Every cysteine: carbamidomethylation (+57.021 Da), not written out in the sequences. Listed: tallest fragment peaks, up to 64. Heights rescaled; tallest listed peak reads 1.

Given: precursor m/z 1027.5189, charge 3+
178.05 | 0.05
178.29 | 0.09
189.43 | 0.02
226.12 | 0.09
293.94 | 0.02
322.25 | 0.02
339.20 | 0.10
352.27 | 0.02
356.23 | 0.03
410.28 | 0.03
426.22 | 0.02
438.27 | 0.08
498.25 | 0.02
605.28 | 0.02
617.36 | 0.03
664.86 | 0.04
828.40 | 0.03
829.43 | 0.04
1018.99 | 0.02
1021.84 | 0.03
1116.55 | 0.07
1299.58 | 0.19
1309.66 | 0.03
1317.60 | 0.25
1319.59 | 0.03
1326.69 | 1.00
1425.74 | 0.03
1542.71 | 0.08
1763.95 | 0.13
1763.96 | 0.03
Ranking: {"QKVTEECEEAIPQLVPIGETPDKENVK": 0.90}
Elemental formula: C132H218N34O48S
Calculated mass: 3079.5383 Da
Precursor error: -1.1 ppm
Bond coverage: 8 of 26
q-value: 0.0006
From protein: Ribosomal L1 domain-containing protein 1 (Rsl1d1, Q8BVY0)
Residues: 341-367
Observed mass: 3079.535 Da
Residues whose order the peaks leave open: Q1-V3, T4-I11, P12-Q13, P16-I17, G18-T20, P21-D22, K23-K27
Peaks accounted for: 1326.69 is y12; 1317.60 is b11; 1299.58 is b11-H2O; 1763.95 is y16; 339.20 is b3-NH3; 226.12 is int(PQ); 438.27 is int(PQLV); 1542.71 is b13; 1116.55 is y10; 829.43 is y7; 828.40 is b14^2+; 1309.66 is y12-NH3; 356.23 is b3; 1425.74 is y13; 1021.84 is prec-NH3^3+; 617.36 is y5

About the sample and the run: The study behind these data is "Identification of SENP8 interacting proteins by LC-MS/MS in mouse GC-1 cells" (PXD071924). Taxon: Mus musculus. Conditions of this sample: strain: GC-1 spermatogonial cell line; material: cell lysate; genotype: Flag-SENP8 overexpression; extract: anti-Flag immunoprecipitation, in-gel digest. Proteins were digested with trypsin. The experiment used Orbitrap Fusion Lumos as its mass spectrometer. The software merged each recognised isotope cluster into one peak at charge 1.